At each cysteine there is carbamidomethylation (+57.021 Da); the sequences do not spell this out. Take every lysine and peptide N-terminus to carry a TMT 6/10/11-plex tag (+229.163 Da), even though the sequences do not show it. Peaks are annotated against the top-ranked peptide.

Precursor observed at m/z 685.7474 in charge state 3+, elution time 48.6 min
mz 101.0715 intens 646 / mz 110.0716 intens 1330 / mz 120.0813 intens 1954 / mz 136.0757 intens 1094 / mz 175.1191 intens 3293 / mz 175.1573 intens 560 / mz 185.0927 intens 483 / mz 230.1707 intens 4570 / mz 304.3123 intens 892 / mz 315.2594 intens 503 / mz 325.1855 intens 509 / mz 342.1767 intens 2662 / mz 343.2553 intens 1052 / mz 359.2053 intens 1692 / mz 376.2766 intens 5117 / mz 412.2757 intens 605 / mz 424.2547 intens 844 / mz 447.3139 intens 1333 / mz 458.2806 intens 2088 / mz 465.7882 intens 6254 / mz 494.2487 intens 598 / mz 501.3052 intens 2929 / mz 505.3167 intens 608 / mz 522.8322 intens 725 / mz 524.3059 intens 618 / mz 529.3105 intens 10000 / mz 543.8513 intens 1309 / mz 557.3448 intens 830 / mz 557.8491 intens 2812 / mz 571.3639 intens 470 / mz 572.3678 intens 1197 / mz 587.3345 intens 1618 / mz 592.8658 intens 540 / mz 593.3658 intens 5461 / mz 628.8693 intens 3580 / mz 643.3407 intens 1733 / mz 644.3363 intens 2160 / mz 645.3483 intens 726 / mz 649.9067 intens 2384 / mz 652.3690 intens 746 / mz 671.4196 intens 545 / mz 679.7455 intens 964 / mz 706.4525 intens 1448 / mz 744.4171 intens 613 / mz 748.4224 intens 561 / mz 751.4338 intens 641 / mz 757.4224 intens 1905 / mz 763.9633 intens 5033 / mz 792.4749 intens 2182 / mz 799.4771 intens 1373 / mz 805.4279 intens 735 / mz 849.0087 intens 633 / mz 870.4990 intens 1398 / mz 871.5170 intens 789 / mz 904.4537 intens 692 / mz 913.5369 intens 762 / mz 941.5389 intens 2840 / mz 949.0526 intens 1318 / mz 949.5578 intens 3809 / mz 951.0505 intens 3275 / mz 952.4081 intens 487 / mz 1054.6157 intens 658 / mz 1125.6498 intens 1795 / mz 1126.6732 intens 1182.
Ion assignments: y1 (175.12), internal-PS (185.09), whole tag (230.17), a1 (315.26), y3-NH3 (342.18), b1 (343.26), y3 (359.21), b2 (458.28), b4++ (465.79), b5++ (501.31), y5 (529.31), b6++ (557.85), b7++ (593.37), y6 (644.34), b8++ (649.91), prec-H2O+++ (679.75), b9++ (706.45), y7 (757.42), b10++ (763.96), b11++ (792.47), y13++ (799.48), b12++ (849.01), y8 (870.50), b4-NH3 (913.54), y9 (941.54), y10 (1054.62), y11 (1125.65)
Peptide matches: {"LDKDAIAILDGIPSR": "99%"}
Mods: only the fixed ones
Mass error: +3.0 ppm
Intensity explained: 61%
Stretches of unproven order: K3-D4, P13-S14

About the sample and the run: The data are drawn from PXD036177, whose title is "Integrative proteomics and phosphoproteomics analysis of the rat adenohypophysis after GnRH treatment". Derived from Rattus norvegicus. Sample conditions: material: adenohypophysis; multiplexed conditions: negative control and GnRH (gonadorelin) treated. Digested with trypsin. Note that the data were acquired on Q Exactive HF with HCD fragmentation.